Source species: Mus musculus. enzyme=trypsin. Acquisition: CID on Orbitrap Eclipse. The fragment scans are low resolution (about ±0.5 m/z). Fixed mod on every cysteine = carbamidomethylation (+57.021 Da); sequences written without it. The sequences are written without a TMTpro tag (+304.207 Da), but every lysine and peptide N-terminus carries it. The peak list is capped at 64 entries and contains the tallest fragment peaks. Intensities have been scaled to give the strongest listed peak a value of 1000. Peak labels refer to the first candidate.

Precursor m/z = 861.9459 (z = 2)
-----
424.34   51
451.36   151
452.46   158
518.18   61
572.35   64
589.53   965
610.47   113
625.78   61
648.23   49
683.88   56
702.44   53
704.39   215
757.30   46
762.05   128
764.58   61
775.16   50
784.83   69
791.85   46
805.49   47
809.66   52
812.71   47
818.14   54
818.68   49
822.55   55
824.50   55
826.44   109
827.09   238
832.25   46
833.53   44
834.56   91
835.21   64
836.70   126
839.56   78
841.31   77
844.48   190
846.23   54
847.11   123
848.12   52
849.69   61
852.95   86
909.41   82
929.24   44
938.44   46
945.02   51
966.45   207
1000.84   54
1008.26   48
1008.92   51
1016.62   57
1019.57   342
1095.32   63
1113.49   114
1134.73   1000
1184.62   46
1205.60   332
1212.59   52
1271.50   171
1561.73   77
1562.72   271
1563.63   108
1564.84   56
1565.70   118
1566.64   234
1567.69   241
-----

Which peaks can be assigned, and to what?
518.18 is y4, 589.53 is y5, 704.39 is y6, 966.45 is y8, 1113.49 is y9, 1184.62 is y10, 1271.50 is y11, 452.46 is b1, 610.47 is b3, 757.30 is b4, 1019.57 is b6, 1134.73 is b7, 1205.60 is b8, 572.35 is y5-NH3, 424.34 is a1, 852.95 is prec-H2O(2+)

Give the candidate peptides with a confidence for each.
{"FSAFFDDAPVFR": "99%"}

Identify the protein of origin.
Pre-mRNA-splicing factor ATP-dependent RNA helicase DHX16 (Dhx16, Q921Y1), residues 563 to 574 (shared; other genes: 1).

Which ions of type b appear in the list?
b1, b3, b4, b6, b7 and b8.

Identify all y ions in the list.
y4, y5, y6, y8, y9, y10 and y11.